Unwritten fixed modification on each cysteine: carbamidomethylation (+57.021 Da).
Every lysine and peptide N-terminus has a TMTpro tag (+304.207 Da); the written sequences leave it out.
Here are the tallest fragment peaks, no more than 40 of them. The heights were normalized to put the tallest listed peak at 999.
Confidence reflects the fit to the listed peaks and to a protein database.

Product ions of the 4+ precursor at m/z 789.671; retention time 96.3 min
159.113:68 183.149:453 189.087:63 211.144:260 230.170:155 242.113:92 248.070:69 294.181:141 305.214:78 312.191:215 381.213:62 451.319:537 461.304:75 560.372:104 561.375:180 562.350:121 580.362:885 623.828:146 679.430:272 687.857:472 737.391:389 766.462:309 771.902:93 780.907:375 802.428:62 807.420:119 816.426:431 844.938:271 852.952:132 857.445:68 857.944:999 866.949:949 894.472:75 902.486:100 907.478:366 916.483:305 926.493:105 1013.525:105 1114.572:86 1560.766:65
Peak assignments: 451.319 y1, 580.362 y2, 679.430 y3, 766.462 y4, 926.493 y5, 1013.525 y6, 1114.572 y7, 623.828 b8^2, 687.857 b9^2, 737.391 b10^2, 780.907 b11^2, 816.426 b12^2, 866.949 b13^2, 916.483 b14^2, 562.350 y2-H2O, 381.213 b4-NH3^2, 771.902 b11-H2O^2, 807.420 b12-H2O^2, 857.944 b13-H2O^2, 907.478 b14-H2O^2, 183.149 int(PI-CO), 189.087 int(TS), 211.144 int(PI), 248.070 int(SC), 294.181 int(PIT-H2O), 312.191 int(PIT), 305.214 whole tag
Candidates, best first:
  ETSRPNWAQVSATVPITSCSVEK (prob. 99%)
Molecular formula: C124[13C]14H225N33[15N]4O44S; Explained intensity: 85%; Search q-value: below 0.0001; Protein: Titin (TTN, Q8WZ42); Observed mass: 3154.655 Da; Order not fixed by the main ion series: E1-A8, P15-I16

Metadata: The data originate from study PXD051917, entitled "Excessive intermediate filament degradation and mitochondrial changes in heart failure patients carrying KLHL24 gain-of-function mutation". Organism: Homo sapiens. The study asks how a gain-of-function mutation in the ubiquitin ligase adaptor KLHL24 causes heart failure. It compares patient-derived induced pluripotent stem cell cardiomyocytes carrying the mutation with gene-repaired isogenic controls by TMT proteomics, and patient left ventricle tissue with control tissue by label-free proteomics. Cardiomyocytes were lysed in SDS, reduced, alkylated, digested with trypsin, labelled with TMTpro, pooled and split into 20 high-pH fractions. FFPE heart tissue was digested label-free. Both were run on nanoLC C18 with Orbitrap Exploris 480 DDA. Proteolysis was carried out with trypsin. These are HCD spectra acquired on Orbitrap Exploris 480.